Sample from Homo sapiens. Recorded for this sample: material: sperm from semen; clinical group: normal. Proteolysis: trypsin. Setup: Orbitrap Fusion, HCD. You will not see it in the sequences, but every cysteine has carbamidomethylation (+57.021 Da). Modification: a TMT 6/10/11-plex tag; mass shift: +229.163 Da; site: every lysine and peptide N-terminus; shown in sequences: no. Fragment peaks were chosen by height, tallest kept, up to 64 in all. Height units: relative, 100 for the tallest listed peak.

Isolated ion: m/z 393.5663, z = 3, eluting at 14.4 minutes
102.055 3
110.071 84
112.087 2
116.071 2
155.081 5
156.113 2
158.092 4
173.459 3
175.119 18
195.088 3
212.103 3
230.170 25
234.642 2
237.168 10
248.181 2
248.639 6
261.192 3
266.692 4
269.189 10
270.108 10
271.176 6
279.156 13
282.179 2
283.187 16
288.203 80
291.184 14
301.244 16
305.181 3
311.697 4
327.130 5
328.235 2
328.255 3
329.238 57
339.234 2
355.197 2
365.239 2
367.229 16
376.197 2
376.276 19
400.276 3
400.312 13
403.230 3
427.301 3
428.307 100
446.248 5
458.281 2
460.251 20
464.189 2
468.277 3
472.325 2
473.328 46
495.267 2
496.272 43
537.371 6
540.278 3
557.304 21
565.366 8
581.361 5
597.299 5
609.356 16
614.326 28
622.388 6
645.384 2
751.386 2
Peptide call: VVHGPGDLR (prob. 99%)
PTMs: only the fixed ones
Chemical formula: C49[13C]4H88N15[15N]O14
Calculated mass: 1177.6770 Da
Bond coverage: 8 of 8
Source protein: Sorbitol dehydrogenase (SORD, Q00796)
Position in protein: 13-21
Organism: Homo sapiens
Observed mass: 1177.677 Da
Termini: one end was not made by the enzyme
Residues whose order the peaks leave open: none
Peak annotations: y1 at 175.119, y2 at 288.203, y3 at 403.230, y4 at 460.251, y5 at 557.304, y5^2 at 279.156, y6 at 614.326, y7 at 751.386, y7^2 at 376.197, b1 at 329.238, b2 at 428.307, b3 at 565.366, b3^2 at 283.187, b4 at 622.388, b4^2 at 311.697, b7^2 at 446.248, y1-17 at 158.092, y2-17 at 271.176, y5-17 at 540.278, y6-17 at 597.299, a1 at 301.244, a2 at 400.312, a3 at 537.371, internal GP at 155.081, internal HG at 195.088, internal GPG at 212.103, internal PGD at 270.108, internal GPGD at 327.130, imm H at 110.071, imm R-17 at 112.087, tag ion at 230.170